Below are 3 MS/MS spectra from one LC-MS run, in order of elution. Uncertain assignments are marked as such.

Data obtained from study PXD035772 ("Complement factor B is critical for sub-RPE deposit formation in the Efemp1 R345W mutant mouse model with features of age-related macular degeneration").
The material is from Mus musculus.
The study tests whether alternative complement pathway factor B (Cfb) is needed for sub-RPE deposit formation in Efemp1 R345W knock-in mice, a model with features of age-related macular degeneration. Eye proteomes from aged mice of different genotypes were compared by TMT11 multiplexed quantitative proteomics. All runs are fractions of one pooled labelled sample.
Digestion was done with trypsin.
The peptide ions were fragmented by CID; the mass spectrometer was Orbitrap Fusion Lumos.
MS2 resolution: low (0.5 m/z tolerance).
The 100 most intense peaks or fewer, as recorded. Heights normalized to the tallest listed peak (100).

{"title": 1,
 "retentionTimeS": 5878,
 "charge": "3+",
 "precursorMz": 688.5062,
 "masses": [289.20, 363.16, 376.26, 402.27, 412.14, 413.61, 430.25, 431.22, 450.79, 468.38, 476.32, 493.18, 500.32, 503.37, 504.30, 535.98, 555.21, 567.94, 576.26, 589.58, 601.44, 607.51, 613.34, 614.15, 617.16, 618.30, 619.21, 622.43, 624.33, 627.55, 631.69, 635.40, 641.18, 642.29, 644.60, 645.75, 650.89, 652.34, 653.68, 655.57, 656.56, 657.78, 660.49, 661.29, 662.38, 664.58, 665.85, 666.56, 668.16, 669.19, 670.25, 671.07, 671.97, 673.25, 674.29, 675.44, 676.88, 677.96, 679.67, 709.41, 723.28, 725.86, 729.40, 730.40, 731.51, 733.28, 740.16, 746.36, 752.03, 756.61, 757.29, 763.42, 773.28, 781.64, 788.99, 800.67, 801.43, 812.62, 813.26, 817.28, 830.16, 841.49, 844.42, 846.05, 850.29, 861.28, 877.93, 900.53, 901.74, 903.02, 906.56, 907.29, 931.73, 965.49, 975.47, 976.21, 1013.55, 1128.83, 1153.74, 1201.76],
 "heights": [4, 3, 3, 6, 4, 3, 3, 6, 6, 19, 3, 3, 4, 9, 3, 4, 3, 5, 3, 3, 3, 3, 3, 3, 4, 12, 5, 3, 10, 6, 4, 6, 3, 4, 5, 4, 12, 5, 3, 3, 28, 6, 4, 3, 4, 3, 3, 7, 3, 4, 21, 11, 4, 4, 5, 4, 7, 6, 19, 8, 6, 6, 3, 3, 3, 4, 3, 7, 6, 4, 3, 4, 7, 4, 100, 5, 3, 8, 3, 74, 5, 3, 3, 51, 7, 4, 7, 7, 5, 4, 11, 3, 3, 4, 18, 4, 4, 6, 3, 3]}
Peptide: none found

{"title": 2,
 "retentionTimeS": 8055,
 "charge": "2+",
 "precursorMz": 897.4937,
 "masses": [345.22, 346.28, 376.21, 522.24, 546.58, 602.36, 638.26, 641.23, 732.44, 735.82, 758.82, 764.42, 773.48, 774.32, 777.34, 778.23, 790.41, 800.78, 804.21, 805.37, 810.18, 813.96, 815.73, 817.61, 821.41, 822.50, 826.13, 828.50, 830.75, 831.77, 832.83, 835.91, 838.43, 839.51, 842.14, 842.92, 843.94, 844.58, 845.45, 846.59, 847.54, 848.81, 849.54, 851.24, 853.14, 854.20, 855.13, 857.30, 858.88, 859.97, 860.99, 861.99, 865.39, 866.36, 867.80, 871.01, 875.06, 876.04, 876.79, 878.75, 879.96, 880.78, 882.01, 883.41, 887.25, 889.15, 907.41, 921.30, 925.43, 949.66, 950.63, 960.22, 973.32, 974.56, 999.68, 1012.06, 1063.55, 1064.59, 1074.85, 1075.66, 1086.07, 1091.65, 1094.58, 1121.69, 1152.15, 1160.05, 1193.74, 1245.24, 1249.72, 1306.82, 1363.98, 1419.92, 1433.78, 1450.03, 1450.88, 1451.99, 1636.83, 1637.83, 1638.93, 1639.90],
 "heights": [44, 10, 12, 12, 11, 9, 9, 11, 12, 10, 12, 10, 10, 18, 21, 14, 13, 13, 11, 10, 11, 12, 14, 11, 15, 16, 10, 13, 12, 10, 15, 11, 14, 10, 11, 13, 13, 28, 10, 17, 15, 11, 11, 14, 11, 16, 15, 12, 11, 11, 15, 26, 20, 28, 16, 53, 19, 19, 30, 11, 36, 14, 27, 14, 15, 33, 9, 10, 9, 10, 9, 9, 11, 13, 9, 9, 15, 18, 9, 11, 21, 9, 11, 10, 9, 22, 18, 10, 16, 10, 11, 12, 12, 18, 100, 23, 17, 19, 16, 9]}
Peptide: unidentified

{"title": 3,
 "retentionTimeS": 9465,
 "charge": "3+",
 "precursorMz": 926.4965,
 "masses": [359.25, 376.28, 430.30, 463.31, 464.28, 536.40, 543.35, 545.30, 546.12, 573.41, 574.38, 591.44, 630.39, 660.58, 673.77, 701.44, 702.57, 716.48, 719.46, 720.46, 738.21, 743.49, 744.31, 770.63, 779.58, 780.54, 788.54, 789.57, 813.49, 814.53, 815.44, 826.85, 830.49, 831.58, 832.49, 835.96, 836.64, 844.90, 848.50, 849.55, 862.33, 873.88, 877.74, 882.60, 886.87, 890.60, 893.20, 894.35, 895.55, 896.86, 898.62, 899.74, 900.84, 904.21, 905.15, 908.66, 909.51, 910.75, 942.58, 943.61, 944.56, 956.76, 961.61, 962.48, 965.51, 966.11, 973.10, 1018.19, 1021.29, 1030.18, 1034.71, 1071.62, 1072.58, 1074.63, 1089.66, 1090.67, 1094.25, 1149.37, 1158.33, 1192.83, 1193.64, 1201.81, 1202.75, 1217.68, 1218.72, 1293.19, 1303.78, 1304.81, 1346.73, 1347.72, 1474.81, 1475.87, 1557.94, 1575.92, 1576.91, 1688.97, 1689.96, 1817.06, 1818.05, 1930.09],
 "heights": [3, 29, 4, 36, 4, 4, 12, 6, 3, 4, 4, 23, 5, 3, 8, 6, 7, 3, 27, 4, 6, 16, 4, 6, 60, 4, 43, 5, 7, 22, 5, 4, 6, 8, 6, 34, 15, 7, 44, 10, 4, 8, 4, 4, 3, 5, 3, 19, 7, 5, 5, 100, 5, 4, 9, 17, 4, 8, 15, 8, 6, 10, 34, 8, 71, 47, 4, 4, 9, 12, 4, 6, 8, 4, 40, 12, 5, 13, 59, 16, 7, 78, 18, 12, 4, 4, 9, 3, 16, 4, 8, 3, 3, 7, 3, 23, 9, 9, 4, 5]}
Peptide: [TMT6plex]-EALSLAQM[Oxidation]QEQTLQLEQQSK[TMT6plex]
Chance of being right: 99%
Assigned peaks:
y1 376.28
y2 463.31
y3 591.44
y4 719.46
y5 848.50
y6 961.61
y8 1202.75
y9 1303.78
y10^2 716.48
y15^2 1018.19
y16^2 1074.63
b2 430.30
b3 543.35
b4 630.39
b5 743.49
b6 814.53
b7 942.58
b9 1217.68
b10 1346.73
b11 1474.81
b12 1575.92
b12^2 788.54
b14 1817.06
b15 1930.09
b15^2 965.51
b16^2 1030.18
b17^2 1094.25
b18^2 1158.33
b19^2 1201.81
y3-H2O 573.41
y3-NH3 574.38
y4-H2O 701.44
y5-H2O 830.49
y5-NH3 831.58
b12-H2O^2 779.58
b15-H2O^2 956.76
b16-H2O^2 1021.29
b18-H2O^2 1149.37
b19-H2O^2 1192.83
b13-H2O^2 or y12-H2O^2 835.96
y7 or b8 1089.66
y12 or b13 1688.97
y2 iso1 464.28
y4 iso1 720.46
b5 iso1 744.31
b6 iso1 815.44
y5 iso1 849.55
y6 iso1 962.48
b9 iso1 1218.72
y9 iso1 1304.81
b10 iso1 1347.72
b11 iso1 1475.87
b12 iso1 1576.91
b14 iso1 1818.05